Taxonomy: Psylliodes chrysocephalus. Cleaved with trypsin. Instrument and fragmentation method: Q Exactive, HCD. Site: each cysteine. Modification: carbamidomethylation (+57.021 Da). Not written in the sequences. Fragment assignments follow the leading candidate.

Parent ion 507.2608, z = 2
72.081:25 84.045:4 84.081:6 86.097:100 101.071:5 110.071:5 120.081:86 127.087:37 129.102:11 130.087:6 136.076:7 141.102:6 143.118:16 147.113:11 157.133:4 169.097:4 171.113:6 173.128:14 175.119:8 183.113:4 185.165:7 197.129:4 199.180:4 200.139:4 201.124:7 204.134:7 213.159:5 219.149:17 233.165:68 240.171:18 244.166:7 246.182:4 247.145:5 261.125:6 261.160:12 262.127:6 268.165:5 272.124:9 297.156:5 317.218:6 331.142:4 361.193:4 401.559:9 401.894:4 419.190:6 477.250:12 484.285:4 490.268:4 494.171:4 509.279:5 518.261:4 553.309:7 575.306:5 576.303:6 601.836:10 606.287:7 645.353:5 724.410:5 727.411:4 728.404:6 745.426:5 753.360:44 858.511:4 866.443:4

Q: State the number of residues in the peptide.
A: A total of 8 residues.

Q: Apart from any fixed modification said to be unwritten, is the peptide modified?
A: No reportable modification.

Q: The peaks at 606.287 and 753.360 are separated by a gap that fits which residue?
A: It works out to 147.073, which fits phenylalanine (F) (residue mass 147.068).

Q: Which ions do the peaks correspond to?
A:
- imm(E-H2O), 84.045
- imm(K-NH3), 84.081
- imm(L/I), 86.097
- imm(F), 120.081
- y1-H2O, 129.102
- y1-NH3, 130.087
- int(GI-CO), 143.118
- y1, 147.113
- int(GI), 171.113
- a2, 233.165
- b2, 261.160
- y3, 317.218
- int(CGI), 331.142
- y4, 477.250
- int(FECG), 494.171
- y5, 606.287
- y6, 753.360
- y7, 866.443

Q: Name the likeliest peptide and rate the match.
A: FIFECGIK (secure)